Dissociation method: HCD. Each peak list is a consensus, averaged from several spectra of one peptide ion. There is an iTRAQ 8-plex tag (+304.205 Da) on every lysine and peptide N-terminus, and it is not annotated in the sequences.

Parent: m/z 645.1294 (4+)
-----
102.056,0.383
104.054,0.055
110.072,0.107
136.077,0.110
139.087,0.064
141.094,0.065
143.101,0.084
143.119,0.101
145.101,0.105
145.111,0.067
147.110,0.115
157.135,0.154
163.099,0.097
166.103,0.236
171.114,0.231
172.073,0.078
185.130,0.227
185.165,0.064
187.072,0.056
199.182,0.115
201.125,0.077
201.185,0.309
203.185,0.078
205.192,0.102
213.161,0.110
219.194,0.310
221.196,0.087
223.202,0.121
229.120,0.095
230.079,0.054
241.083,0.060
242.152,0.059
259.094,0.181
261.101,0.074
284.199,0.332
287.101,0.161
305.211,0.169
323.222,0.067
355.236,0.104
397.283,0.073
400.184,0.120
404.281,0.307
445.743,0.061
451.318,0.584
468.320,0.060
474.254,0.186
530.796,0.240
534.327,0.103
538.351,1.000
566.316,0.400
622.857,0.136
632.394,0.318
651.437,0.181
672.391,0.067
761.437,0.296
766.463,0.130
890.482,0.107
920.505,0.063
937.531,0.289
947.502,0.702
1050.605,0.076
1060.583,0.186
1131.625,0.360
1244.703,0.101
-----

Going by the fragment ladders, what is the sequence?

For precursor m/z 645.1294 and charge 4+: neutral mass 2576.488 Da.

y-ion series, C-terminus onward, starting at 19.018 (water plus a proton):
y1 451.318: +432.300 = K(+304.21)
y2 538.351: +87.033 = S
y3 651.437: +113.086 = L/I
y4 766.463: +115.026 = D
y6 937.531: +171.068 = a gap, perhaps G + N
y7 1050.605: +113.074 = L/I
Step from the final y ion to the whole peptide (MH+): 1526.89 = a stretch of undetermined residues

Beginning at a proton (1.007), read the b ions from the N-terminus:
b1 404.281: +403.274 = V with the terminal +304.21
b3 632.394: +228.113 = a gap, perhaps D + L/I, or E + V, or M + P
b4 761.437: +129.043 = E
b5 890.482: +129.045 = E
b6 947.502: +57.020 = G
b7 1060.583: +113.081 = L/I
b8 1131.625: +71.042 = A
b9 1244.703: +113.078 = L/I

Between the cleavages of b 1244.703 and y 1050.605, by the precursor mass: 283.20 = a stretch of undetermined residues

From these steps alone: V{228.113}EEGLAL{283.20}L{171.068}DLSK. L stands for leucine or isoleucine, which have the same mass.

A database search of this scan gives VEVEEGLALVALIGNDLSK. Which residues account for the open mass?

Gap 228.113 -> EV (228.111)
Gap 283.20 -> VAL (283.190)
Gap 171.068 -> GN (171.064)
Whole peptide: calculated 2576.489 Da, measured 2576.488.

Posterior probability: 99%
Fragment annotation:
mz,ion
451.318,y1 +K
538.351,y2 +S
651.437,y3 +L
766.463,y4 +D
937.531,y6 +GN
1050.605,y7 +I
404.281,b1 +V
632.394,b3 +EV
761.437,b4 +E
890.482,b5 +E
947.502,b6 +G
1060.583,b7 +L
1131.625,b8 +A
1244.703,b9 +L
920.505,y6-NH3
143.119,internal GL-CO
157.135,internal LA-CO
171.114,internal GL
172.073,internal GN
185.130,internal LA
185.165,internal LV-CO
187.072,internal EG
201.125,internal LS
213.161,internal LV
229.120,internal EV
230.079,internal ND
241.083,internal EE-H2O
242.152,internal GLA
259.094,internal EE
284.199,internal ALV
287.101,internal GND
355.236,internal GLAL
397.283,internal LALV
400.184,internal IGND
102.056,E immonium
305.211,whole tag